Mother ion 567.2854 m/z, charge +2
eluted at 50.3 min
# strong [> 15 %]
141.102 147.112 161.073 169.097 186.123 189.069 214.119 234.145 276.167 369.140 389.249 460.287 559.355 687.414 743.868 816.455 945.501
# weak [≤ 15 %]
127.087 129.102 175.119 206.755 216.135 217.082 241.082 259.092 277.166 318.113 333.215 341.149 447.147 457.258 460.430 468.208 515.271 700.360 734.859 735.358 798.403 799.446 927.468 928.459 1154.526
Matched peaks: 161.073 = a2; 175.119 = y1; 189.069 = b2; 241.082 = internal-EE-H2O; 259.092 = internal-EE; 276.167 = y2; 318.113 = b3; 389.249 = y3; 460.287 = y4; 559.355 = y5; 687.414 = y6; 816.455 = y7; 945.501 = y8
Best hit: GMEEQVAITR
How sure: 0.99
Mods: none | Molecular formula: C46H80N14O17S | Explained intensity: 47% | Bond coverage: 8 of 9 | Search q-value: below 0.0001 | Residues whose order the peaks leave open: G1-M2

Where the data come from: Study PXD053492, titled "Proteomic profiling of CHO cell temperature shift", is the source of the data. The sample comes from Cricetulus griseus. Sample details: strain: CHO-K1 (monoclonal antibody producing); material: cells; medium: SFM-II; treatment: 37 °C (no shift). enzyme=trypsin. MS/MS on Orbitrap Eclipse, fragmentation by HCD.